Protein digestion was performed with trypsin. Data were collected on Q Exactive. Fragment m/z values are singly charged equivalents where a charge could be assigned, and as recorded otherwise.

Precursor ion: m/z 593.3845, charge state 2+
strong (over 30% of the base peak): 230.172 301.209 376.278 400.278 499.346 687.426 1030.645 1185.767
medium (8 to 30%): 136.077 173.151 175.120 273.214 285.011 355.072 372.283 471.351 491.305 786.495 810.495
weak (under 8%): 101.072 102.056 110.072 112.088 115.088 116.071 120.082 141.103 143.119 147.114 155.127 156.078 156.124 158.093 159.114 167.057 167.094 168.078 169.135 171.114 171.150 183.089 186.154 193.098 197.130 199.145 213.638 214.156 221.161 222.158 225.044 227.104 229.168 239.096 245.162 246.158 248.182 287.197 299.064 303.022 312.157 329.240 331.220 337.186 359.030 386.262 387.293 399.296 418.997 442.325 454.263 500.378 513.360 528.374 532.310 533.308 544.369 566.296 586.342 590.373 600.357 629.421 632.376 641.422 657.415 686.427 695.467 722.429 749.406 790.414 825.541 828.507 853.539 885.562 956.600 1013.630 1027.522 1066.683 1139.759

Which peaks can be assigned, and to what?
- y(1), 376.28
- y(2), 491.31
- y(3), 590.37
- y(4), 687.43
- y(5), 786.50
- y(6), 885.56
- b(1), 301.21
- b(2), 400.28
- b(3), 499.35
- b(5), 695.47
- b(6), 810.50
- a(1), 273.21
- a(2), 372.28
- a(3), 471.35
- precursor, 1185.77
- VP-CO internal, 169.14
- VV-CO internal, 171.15
- VP internal, 197.13
- VV internal, 199.15
- PVD internal, 312.16
- whole tag, 230.17

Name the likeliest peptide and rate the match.
* (tmt)-AVVPVDK(tmt) (99%)

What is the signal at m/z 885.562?
The peak at m/z 885.562 is y(6): the last 6 residues (VVPVDK), charge 1+.

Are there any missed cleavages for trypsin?
Zero.